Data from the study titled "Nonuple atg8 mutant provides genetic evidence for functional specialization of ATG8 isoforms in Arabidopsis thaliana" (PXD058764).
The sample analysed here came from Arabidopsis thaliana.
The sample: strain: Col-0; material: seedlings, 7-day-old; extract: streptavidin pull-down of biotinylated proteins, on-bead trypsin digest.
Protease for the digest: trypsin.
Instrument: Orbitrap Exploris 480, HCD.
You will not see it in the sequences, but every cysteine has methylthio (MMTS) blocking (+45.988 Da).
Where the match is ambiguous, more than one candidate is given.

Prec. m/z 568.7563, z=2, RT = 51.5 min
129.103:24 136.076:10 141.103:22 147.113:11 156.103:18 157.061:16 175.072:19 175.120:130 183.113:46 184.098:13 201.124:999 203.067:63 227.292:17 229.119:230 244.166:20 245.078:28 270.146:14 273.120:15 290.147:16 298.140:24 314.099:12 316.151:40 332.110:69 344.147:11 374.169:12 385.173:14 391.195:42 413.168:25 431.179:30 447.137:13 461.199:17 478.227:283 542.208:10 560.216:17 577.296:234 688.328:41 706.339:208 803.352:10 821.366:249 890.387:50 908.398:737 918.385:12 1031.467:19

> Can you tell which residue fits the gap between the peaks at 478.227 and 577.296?
Subtraction gives 99.069, which matches the residue mass of valine (V) (99.068).

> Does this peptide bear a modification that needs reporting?
No modification to report.

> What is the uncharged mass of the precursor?
First m/z − 1.00728, then × 2: 1135.498 Da.

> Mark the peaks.
175.120 = y1; 290.147 = y2; 391.195 = y3; 478.227 = y4; 577.296 = y5; 706.339 = y6; 821.366 = y7; 908.398 = y8; 229.119 = b2; 316.151 = b3; 431.179 = b4; 560.216 = b5; 273.120 = y2-NH3; 374.169 = y3-NH3; 461.199 = y4-NH3; 688.328 = y6-H2O; 803.352 = y7-H2O; 890.387 = y8-H2O; 298.140 = b3-H2O; 413.168 = b4-H2O; 542.208 = b5-H2O; 201.124 = a2; 175.072 = int(SD-CO); 203.067 = int(SD); 245.078 = int(DE); 314.099 = int(SDE-H2O); 332.110 = int(SDE); 344.147 = int(DEV)

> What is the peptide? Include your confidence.
DLSDEVSTDR
Confidence: 0.99

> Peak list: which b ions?
b2, b3, b4 and b5.

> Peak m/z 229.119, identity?
The peak at m/z 229.119 is the ion b2, which here means the first 2 residues (DL), charge 1+.